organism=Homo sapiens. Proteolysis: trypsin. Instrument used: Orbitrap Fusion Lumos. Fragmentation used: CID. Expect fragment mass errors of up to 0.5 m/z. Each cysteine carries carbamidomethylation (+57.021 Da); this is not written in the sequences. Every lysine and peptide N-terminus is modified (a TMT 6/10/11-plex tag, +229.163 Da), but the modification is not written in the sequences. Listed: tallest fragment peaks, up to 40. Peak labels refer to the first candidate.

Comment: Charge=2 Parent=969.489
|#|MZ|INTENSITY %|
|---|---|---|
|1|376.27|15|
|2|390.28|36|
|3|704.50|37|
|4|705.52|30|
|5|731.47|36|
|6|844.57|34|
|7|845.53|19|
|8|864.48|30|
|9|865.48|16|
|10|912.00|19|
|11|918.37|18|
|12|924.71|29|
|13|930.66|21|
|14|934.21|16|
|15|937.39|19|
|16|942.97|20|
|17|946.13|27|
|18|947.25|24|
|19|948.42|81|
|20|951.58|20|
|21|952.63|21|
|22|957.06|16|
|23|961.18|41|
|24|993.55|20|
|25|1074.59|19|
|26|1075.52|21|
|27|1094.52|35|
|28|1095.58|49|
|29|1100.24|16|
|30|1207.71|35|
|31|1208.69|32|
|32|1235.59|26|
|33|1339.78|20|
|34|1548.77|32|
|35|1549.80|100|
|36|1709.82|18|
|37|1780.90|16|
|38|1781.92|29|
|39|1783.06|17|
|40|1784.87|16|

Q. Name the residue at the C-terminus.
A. K (lysine).

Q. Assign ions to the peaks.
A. {"y1 +K": 376.27, "y4 +PAC": 704.50, "y5 +C": 864.48, "y6 +E": 993.55, "y7 +T": 1094.52, "y8 +L": 1207.71, "y11 +PLM": 1548.77, "b1 +C": 390.28, "b4 +PLM": 731.47, "b5 +L": 844.57, "b7 +TE": 1074.59, "b5 iso1": 845.53, "y5 iso1": 865.48, "y8 iso1": 1208.69}

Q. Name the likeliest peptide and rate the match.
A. CPLMLTECPACK
Probability correct: 0.99

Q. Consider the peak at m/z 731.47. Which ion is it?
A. The annotation at m/z 731.47 is b4, which stands for the first 4 residues (CPLM), charge 1+.

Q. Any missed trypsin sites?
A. None were missed.